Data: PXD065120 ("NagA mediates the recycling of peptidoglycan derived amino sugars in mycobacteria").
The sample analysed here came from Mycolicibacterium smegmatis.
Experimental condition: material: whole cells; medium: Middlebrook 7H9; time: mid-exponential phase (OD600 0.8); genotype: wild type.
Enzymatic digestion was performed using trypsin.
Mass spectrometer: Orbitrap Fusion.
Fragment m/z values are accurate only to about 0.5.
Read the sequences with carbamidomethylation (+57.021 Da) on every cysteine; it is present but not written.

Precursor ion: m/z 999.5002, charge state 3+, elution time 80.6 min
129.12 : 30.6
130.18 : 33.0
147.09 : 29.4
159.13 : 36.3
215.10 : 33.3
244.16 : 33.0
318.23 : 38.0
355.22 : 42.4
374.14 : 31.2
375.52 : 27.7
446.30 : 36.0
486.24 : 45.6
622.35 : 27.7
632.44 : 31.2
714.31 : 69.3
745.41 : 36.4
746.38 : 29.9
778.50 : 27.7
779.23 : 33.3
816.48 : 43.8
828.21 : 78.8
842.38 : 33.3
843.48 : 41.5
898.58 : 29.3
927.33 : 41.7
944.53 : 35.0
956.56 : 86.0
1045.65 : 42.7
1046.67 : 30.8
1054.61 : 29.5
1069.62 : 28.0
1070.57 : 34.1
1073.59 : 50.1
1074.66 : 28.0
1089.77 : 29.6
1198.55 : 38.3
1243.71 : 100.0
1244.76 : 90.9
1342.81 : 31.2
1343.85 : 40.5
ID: AYGWHVQEVQGGENVVGIEQALEEARK - 0.99
Modified residues: none; Monoisotopic mass: 2995.4788 Da; Mass error: -0.0 ppm; Intensity explained: 57%; Bonds covered: 13 of 26; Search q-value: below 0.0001; From protein: Transketolase (tkt, A0QWY0); Organism: Mycolicibacterium smegmatis; Stretches of unproven order: A1-V6, E8-V9, G11-V15, G17-I18, A25-R26
Annotated peaks: y1-H2O (129.12) | y1 (147.09) | immonium W (159.13) | y3 (374.14) | b8++ or y4-NH3 (486.24) | y11++ (622.35) | y5 (632.44) | b6 (714.31) | y6 (745.41) | b14++ or y14++ (778.50) | y7 (816.48) | b15++ (828.21) | b7 (842.38) | y8 (944.53) | b9 (1070.57) | y9 (1073.59) | y9 13C (1074.66) | b10 (1198.55) | y11 (1243.71) | y11 13C (1244.76) | y12 (1342.81)